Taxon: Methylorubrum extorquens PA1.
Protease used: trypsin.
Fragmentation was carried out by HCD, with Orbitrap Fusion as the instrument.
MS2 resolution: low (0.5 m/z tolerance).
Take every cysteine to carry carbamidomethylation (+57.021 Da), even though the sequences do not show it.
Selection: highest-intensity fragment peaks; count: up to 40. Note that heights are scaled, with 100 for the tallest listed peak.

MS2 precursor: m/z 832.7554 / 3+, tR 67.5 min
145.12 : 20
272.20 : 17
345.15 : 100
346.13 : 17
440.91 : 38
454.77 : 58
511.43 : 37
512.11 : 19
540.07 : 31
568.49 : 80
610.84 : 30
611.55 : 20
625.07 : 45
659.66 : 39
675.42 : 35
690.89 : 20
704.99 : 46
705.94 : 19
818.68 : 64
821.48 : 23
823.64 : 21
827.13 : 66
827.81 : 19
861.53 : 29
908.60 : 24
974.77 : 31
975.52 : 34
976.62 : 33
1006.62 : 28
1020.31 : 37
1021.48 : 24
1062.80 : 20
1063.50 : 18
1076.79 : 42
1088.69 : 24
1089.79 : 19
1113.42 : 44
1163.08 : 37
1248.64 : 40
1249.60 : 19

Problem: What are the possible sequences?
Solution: TAVVDREHLGGICLNWGCIPTK
Match confidence: very high, 99%

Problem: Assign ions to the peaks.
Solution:
  345.15 y(3)
  568.49 b(11)(2+)
  827.13 p-H2O(3+)
  818.68 b(15)(2+)
  454.77 b(8)(2+)
  704.99 b(13)(2+)
  625.07 b(12)(2+)
  1113.42 y(19)(2+)
  1076.79 b(19)(2+)
  1248.64 y(10)
  1163.08 y(20)(2+)
  511.43 b(9)(2+)
  1020.31 b(18)(2+)
  675.42 y(6)
  975.52 y(8)
  540.07 b(10)(2+)
  861.53 y(7)
  1088.69 y(9)
  908.60 b(8)
  145.12 a(2)
  1089.79 y(9) 13C
  1249.60 y(10) 13C
  1063.50 y(18)(2+)
  272.20 b(3)

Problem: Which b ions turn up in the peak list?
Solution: b3, b8, b9, b10, b11, b12, b13, b15, b18 and b19.